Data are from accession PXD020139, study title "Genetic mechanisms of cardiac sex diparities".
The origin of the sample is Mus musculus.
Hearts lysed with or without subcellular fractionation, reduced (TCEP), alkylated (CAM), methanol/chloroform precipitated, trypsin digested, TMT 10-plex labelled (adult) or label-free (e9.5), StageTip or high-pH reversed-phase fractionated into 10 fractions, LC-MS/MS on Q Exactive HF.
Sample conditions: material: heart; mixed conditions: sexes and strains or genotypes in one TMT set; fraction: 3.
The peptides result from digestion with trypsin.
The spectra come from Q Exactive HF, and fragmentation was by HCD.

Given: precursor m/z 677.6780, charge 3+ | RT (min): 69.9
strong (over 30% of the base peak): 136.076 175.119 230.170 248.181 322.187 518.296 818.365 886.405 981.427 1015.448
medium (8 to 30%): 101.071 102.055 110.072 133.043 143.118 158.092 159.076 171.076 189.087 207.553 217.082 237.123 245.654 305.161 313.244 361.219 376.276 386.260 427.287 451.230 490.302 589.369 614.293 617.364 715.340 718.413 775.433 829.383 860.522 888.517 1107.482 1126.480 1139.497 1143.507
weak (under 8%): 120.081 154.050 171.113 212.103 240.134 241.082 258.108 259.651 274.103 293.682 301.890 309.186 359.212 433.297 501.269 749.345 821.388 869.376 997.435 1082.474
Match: C[+57.0215]K[+229.1629]VTGLQEGNTYEFR - very high
Chemical formula: C85[13C]4H140N23[15N]O28S
Monoisotopic mass: 2030.0094 Da
Matched intensity: 64%
Cleavages seen: 13 of 14
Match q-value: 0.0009
Observed mass: 2030.012 Da
Residues whose order the peaks leave open: C1-K2
Annotated peaks: {"y1": 175.12, "y2": 322.19, "y3": 451.23, "y4": 614.29, "y5": 715.34, "y6": 829.38, "y7": 886.41, "y8": 1015.45, "y9": 1143.51, "b2": 518.30, "b2^2": 259.65, "b3": 617.36, "b3^2": 309.19, "b4": 718.41, "b5": 775.43, "b6": 888.52, "y1-17": 158.09, "y2-17": 305.16, "y7-17": 869.38, "y8-18": 997.44, "y9-17": 1126.48, "b2-17": 501.27, "a1": 133.04, "a2": 490.30, "a3": 589.37, "a6": 860.52, "int. GL-28": 143.12, "int. TG": 159.08, "int. GL": 171.11, "int. QE": 258.11, "imm(Q)": 101.07, "imm(E)": 102.06, "imm(F)": 120.08, "imm(Y)": 136.08, "whole tag": 230.17}